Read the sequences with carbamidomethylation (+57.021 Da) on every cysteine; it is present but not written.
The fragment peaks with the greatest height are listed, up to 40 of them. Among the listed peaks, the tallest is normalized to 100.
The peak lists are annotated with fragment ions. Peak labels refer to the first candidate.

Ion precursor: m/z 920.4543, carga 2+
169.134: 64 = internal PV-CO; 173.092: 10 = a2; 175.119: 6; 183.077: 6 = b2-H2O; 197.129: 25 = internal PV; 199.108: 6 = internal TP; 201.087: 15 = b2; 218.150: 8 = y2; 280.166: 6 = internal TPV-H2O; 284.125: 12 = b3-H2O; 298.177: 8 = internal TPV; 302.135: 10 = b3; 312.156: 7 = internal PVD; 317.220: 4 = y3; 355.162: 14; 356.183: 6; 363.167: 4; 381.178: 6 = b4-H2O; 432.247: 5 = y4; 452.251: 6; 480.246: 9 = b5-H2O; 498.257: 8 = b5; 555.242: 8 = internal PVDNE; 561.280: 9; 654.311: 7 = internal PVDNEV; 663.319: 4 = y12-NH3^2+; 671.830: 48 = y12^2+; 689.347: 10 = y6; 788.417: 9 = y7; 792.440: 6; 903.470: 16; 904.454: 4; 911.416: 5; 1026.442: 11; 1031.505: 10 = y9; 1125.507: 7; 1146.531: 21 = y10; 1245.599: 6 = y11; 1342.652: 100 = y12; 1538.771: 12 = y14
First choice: EATPVPVDNEVQEDVAK (0.99)
Formula: C78H126N20O31; Protein match: SH3 domain-binding glutamic acid-rich protein homolog (101738976, A0A8R1WH59); Protein positions: 178-194; Measured neutral mass: 1838.894 Da; Residues the ladder does not order: E1-A2, P4-V5, N9-E10, Q12-E13, A16-K17

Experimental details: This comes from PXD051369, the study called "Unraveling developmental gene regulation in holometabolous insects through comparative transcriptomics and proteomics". The sample was taken from Bombyx mori. Experimental condition: material: whole animal; time: pupa, day 3 post-pupation; stage: pupa. Protein cleavage by trypsin. Mass spectrometer: Orbitrap Exploris 480. Fragmentation method: HCD.